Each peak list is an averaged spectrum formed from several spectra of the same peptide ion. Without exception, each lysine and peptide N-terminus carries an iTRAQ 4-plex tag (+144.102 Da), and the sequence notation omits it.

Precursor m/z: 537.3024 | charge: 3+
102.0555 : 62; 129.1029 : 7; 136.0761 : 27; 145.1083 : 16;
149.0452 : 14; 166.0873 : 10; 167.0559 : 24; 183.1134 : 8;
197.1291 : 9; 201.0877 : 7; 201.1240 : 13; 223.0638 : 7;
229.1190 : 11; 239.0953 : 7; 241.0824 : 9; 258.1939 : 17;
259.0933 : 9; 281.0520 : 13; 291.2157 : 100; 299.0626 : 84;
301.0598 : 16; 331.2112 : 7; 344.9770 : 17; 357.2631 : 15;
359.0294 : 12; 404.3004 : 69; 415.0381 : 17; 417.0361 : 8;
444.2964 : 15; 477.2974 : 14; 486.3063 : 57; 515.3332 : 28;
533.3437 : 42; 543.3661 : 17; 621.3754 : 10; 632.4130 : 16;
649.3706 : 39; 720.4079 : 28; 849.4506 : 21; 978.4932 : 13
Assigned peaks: y1 = 291.22, y2 = 404.30, y3 = 533.34, y4 = 632.41, b1 = 258.19, b2 = 357.26, b3 = 486.31, b4 = 649.37, b5 = 720.41, b6 = 849.45, b7 = 978.49, y3-H2O = 515.33, a4 = 621.38, internal AE = 201.09, internal VE-CO = 201.12, internal VE = 229.12, internal EE-H2O = 241.08, internal EE = 259.09, imm. E = 102.06, imm. Y = 136.08, tag ion = 145.11
Proposed peptide: LVEYAEEVELK
Reliability: 99%
Formula: C68[13C]6H120N14[15N]2O23
Intensity explained: 67%
Backbone bonds with an ion: 10 of 10
Order not shown by the fragments: none

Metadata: Sample from Plasmodium falciparum. Which fragmentation method? HCD.